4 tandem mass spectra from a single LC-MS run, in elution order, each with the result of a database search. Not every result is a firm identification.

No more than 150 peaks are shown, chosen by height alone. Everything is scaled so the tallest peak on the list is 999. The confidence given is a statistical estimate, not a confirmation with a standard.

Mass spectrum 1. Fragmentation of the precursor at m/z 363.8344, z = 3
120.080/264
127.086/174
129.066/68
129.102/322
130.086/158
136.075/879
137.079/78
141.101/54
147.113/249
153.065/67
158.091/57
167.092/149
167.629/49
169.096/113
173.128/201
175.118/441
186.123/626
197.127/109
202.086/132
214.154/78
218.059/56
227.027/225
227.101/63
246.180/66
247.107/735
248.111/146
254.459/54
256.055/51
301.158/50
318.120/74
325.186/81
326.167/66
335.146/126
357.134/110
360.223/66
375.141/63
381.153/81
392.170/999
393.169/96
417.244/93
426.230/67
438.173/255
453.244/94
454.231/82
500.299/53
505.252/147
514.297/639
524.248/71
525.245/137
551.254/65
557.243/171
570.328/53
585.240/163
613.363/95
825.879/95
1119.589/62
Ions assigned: 175.118 y1; 335.146 y2; 392.170 y3; 505.252 y4; 381.153 b3; 438.173 b4; 585.240 b5; 158.091 y1-NH3; 318.120 y2-NH3; 375.141 y3-NH3; 557.243 a5; 120.080 F immonium; 393.169 y3 M+1
Proposed peptide: (+57.02)-GEHGFIGC(+57.02)R, probability 0.60 / GEH(+57.02)GFIGC(+57.02)R, probability 0.10
Localization is not certain.

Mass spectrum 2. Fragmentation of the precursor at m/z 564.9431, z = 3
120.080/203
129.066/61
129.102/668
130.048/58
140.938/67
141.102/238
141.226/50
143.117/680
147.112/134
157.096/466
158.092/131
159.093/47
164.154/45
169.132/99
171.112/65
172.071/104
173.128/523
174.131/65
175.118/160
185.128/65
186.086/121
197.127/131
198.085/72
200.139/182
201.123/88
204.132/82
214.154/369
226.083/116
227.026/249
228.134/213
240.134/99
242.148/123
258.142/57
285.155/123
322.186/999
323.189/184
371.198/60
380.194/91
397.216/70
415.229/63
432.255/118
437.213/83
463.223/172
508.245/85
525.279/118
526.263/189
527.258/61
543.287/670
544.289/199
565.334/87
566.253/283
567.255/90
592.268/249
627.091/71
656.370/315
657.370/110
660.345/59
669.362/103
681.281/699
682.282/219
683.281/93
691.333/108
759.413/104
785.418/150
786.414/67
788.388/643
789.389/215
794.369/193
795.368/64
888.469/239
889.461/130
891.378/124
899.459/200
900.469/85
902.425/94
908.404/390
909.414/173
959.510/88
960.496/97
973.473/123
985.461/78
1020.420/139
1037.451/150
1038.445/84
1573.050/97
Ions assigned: -
Proposed peptide: unidentified

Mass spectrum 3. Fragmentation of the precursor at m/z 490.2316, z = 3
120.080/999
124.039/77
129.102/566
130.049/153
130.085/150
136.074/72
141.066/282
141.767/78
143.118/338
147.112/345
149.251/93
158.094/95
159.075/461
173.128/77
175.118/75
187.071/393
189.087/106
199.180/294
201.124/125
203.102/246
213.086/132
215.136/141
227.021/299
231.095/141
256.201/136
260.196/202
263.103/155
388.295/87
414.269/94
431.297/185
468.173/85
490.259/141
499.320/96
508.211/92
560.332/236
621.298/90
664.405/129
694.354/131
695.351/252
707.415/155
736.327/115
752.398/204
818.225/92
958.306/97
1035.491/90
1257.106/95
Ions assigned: 147.112 y1; 260.196 y2; 431.297 y3; 187.071 b2; 129.102 y1-H2O; 130.085 y1-NH3; 414.269 y3-NH3; 1035.491 y8-NH3; 159.075 a2; 120.080 F immonium
Proposed peptide: GETESEEFEK(+43.01)LK, probability 0.90
PTMs: carbamylation on K10
Cleavages seen: 4 of 11
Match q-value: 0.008
Species: Homo sapiens
Order taken from the database: G1-E2, T3-E9

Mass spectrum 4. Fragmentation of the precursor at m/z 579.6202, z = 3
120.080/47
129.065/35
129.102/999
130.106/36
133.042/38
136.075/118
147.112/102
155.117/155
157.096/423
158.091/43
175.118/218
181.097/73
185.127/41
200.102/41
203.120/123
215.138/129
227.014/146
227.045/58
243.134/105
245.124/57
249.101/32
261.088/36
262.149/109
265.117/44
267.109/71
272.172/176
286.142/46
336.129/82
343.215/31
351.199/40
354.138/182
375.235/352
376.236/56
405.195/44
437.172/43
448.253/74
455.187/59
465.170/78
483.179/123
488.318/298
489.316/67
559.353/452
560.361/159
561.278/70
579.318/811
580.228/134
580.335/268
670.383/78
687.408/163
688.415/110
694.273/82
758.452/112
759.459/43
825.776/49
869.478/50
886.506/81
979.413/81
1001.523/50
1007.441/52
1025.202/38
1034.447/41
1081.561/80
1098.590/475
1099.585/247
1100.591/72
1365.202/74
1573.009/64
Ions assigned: 175.118 y1; 262.149 y2; 375.235 y3; 488.318 y4; 559.353 y5; 687.408 y6; 758.452 y7; 886.506 y8; 1001.523 y9; 1098.590 y10; 157.096 b1; 286.142 b2; 979.413 b8; 158.091 y1-NH3; 245.124 y2-NH3; 670.383 y6-NH3; 869.478 y8-NH3; 1081.561 y10-NH3; 129.102 a1; 185.127 internal-AI; 200.102 internal-QA; 267.109 internal-EH; 336.129 internal-SEH-H2O; 354.138 internal-SEH; 483.179 internal-ESEH; 130.106 a1 M+1; 376.236 y3 M+1; 560.361 y5 M+1; 688.415 y6 M+1; 759.459 y7 M+1; 1099.585 y10 M+1; 1100.591 y10 M+2
Proposed peptide: (+43.01)-LESEHPDQAQAILSR, probability 0.90
PTMs: carbamylation on the N-terminus
Cleavages seen: 12 of 14
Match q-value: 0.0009
Species: Homo sapiens
Order taken from the database: S3-H5

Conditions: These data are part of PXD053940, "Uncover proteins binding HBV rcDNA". Species: Homo sapiens. Digestion protease: trypsin. The mass spectrometer used was Orbitrap Exploris 480, with HCD as the fragmentation method.